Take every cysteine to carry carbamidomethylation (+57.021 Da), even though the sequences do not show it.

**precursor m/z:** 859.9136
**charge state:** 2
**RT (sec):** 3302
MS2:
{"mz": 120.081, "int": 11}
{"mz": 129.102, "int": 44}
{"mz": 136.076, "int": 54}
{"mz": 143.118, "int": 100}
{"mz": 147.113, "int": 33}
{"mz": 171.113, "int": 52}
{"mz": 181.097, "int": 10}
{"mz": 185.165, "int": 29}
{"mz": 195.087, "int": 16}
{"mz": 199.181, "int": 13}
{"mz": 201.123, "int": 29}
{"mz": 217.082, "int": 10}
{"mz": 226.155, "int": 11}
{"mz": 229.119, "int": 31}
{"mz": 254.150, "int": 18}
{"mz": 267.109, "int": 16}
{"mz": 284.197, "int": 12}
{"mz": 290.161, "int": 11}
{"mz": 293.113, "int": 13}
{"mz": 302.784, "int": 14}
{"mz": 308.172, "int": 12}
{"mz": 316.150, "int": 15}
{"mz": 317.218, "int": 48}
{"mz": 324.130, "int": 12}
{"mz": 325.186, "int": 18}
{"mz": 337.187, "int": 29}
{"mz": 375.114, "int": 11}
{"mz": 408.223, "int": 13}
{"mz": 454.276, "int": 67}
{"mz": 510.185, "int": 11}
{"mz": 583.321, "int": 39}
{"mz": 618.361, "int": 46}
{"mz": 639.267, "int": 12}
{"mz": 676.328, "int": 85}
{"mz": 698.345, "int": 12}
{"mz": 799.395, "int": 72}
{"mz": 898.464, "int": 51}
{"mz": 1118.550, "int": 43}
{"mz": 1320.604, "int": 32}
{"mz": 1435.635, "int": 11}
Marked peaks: {"129.102": "y1-H2O", "136.076": "imm(Y)", "143.118": "a2", "147.113": "y1", "171.113": "b2", "195.087": "int HG", "201.123": "int VT", "217.082": "int TD", "229.119": "int ID", "267.109": "int EH", "284.197": "b3", "308.172": "int HGI", "316.150": "int IDS", "317.218": "y3", "324.130": "int EHG", "375.114": "int DSDG", "454.276": "y4", "583.321": "y5", "698.345": "y6", "799.395": "y7", "898.464": "y8", "1118.550": "y10", "1320.604": "y12", "1435.635": "y13"}
Sequences that fit:
1) GLIDSDGYVTDEHGIK [99%]
Elemental formula: C74H115N19O28
Theoretical neutral mass: 1717.8159 Da
Mass error: -1.9 ppm
Share of listed intensity explained: 70%
Cleavages seen: 11 of 15
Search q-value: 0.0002
Source protein: V-type proton ATPase catalytic subunit A (VMA1, P17255)
Position in protein: 604-619
Specificity: one end was not made by the enzyme
Stretches of unproven order: G1-L2, S5-D6, G7-Y8, G14-I15

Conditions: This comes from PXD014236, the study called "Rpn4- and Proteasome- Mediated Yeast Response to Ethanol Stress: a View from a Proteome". The biological material was derived from Saccharomyces cerevisiae. Sample details: medium: YPD. The proteins underwent trypsin digestion. Which instrument? Q Exactive HF.